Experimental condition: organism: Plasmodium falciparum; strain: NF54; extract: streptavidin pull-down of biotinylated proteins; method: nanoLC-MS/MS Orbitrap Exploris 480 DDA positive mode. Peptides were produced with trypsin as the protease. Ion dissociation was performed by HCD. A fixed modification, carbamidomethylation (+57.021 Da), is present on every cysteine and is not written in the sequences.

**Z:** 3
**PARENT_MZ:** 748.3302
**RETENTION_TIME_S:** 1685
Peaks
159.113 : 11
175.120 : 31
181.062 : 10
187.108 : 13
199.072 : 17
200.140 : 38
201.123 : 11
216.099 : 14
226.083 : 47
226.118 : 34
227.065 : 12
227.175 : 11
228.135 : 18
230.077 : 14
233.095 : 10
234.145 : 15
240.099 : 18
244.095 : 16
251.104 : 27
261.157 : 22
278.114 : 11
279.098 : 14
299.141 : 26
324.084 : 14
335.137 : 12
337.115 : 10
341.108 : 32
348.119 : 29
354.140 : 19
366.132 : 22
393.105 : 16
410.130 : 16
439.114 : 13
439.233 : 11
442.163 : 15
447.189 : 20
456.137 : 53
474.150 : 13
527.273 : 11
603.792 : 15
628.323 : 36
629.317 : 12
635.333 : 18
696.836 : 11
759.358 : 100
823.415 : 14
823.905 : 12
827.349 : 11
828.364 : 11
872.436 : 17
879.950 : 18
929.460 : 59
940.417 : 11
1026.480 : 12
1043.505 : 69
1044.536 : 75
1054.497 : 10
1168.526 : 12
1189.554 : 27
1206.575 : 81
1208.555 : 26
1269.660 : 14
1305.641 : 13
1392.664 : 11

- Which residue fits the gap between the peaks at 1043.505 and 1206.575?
  The residue mass of tyrosine (Y) is 163.063, which matches the gap of 163.070.

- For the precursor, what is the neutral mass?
  M = (m/z − 1.00728) × 3 = 2241.969 Da.

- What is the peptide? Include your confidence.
    ENDDVDYSVYNGIMTNTHR: secure, 99%

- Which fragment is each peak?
  internal SV-CO 159.113 | y1 175.120 | internal SV 187.108 | a2 216.099 | b2-H2O 226.083 | b2-NH3 227.065 | internal ND 230.077 | internal MT 233.095 | b2 244.095 | internal YS 251.104 | internal YN 278.114 | internal DY 279.098 | internal YNG 335.137 | b3-H2O 341.108 | internal DYS-H2O 348.119 | internal DYS 366.132 | b4-H2O 456.137 | b4 474.150 | y4 527.273 | y10 2+ 603.792 | y5 628.323 | y12 2+ 696.836 | y6 759.358 | y7 872.436 | y8 929.460 | y9-NH3 1026.480 | y9 1043.505 | y10-NH3 1189.554 | y10 1206.575 | y11 1305.641 | y12 1392.664

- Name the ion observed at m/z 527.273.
  The peak at m/z 527.273 is assigned to y4, which represents the last 4 residues (NTHR), charge 1+.

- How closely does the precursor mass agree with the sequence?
  Compared with the calculated m/z (748.3272), the error amounts to +4.1 ppm.